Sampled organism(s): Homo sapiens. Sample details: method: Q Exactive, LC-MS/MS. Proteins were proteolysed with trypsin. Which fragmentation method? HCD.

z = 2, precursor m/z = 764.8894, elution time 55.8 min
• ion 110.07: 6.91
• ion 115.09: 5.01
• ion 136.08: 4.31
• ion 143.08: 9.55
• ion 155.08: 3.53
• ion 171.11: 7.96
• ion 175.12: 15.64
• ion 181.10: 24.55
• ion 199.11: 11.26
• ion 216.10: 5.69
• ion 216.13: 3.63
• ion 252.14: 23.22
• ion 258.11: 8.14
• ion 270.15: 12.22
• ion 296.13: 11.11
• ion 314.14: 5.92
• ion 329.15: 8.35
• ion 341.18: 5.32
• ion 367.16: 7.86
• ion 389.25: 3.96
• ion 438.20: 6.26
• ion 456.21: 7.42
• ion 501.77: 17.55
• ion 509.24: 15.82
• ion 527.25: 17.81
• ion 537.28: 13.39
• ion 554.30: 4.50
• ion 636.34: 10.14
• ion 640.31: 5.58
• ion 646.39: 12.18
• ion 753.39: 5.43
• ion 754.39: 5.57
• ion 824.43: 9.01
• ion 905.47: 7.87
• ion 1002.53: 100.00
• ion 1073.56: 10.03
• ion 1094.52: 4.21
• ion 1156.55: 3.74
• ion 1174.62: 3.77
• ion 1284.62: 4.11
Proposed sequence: AADPTAPGSDSAVTLR
How sure: 99%
Modified residues: none
Calculated monoisotopic mass: 1527.7529 Da
Precursor mass error: +7.4 ppm
Cleavages seen: 9 of 15
Observed mass: 1527.764 Da
Ion assignments: 115.09 is a2, 143.08 is b2, 155.08 is internal PG, 171.11 is internal AV, 175.12 is y1, 181.10 is internal PT-H2O, 199.11 is internal PT, 252.14 is internal PTA-H2O, 258.11 is b3, 270.15 is internal PTA, 296.13 is internal DPT-H2O, 314.14 is internal DPT, 389.25 is y3, 438.20 is b5-H2O, 456.21 is b5, 501.77 is y10++, 509.24 is b6-H2O, 527.25 is b6, 537.28 is y11++, 636.34 is y13++, 646.39 is y6, 905.47 is y9, 1002.53 is y10, 1073.56 is y11, 1174.62 is y12